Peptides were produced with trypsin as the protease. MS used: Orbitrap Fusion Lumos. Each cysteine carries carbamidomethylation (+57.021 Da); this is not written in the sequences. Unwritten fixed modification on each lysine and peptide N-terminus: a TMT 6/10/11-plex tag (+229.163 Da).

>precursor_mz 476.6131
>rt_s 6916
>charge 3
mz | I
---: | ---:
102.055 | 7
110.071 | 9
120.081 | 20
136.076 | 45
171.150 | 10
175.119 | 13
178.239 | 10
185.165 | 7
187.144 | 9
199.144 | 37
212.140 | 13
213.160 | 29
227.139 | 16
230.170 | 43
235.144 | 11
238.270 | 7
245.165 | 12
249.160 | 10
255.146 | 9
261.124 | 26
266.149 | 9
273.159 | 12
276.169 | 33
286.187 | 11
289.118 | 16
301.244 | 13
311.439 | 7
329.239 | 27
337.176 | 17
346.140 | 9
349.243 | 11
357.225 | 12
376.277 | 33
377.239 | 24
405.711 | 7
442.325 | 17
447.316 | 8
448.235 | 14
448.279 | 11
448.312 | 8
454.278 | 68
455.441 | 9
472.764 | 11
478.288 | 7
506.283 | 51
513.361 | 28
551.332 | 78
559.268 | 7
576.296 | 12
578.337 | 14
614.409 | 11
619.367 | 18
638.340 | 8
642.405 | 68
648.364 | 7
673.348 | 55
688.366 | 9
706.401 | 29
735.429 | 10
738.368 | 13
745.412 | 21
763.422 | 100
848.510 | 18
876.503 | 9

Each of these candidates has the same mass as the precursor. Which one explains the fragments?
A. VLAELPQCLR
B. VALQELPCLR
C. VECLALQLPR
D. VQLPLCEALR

A; VLAELPQCLR. Matched b and y ions by option: 9 for A, 4 for B, 2 for C and 2 for D.

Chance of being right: 0.99
Explained peaks: imm(E) at 102.055, y1 at 175.119, cleaved tag at 230.170, a1 at 301.244, b1 at 329.239, y5^2 at 337.176, b2 at 442.325, y3 at 448.235, b3 at 513.361, y4-NH3 at 559.268, y4 at 576.296, a4 at 614.409, b4 at 642.405, y5 at 673.348